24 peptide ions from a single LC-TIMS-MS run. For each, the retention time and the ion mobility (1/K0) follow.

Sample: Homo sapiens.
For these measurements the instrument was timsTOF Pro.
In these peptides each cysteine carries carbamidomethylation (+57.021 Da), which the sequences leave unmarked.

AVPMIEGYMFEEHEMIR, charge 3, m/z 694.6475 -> 1/K0 0.932, RT 76.3 min
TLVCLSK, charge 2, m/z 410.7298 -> 1/K0 0.765, RT 33.1 min
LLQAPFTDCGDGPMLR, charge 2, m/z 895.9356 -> 1/K0 1.117, RT 71.0 min
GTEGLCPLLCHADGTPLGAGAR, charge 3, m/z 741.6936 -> 1/K0 0.916, RT 61.7 min
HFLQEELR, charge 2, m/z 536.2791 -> 1/K0 0.901, RT 35.1 min
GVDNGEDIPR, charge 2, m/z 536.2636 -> 1/K0 0.866, RT 27.9 min
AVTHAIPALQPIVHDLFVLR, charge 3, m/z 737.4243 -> 1/K0 0.950, RT 88.9 min
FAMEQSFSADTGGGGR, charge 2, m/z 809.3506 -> 1/K0 1.024, RT 48.4 min
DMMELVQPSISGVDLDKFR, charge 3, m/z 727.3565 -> 1/K0 0.930, RT 86.9 min
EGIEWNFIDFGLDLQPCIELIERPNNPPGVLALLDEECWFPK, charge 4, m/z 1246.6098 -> 1/K0 1.071, RT 114.2 min
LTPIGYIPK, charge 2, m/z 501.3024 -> 1/K0 0.860, RT 53.1 min
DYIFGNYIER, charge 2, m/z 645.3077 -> 1/K0 0.965, RT 68.2 min
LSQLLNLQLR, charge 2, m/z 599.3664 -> 1/K0 0.929, RT 68.5 min
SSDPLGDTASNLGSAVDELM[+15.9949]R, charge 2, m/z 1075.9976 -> 1/K0 1.232, RT 77.7 min
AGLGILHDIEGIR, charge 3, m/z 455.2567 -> 1/K0 0.775, RT 67.7 min
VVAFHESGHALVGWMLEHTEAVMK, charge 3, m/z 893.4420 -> 1/K0 1.152, RT 79.4 min
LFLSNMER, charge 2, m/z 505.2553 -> 1/K0 0.872, RT 48.9 min
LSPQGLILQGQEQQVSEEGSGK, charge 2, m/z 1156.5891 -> 1/K0 1.232, RT 59.8 min
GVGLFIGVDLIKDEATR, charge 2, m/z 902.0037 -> 1/K0 1.214, RT 84.8 min
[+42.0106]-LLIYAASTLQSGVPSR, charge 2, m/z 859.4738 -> 1/K0 1.100, RT 81.7 min
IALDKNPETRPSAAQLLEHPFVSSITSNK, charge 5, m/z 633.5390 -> 1/K0 0.957, RT 64.2 min
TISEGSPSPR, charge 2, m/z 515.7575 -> 1/K0 0.847, RT 19.6 min
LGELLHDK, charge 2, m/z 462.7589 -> 1/K0 0.840, RT 28.1 min
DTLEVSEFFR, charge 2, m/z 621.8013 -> 1/K0 0.936, RT 77.2 min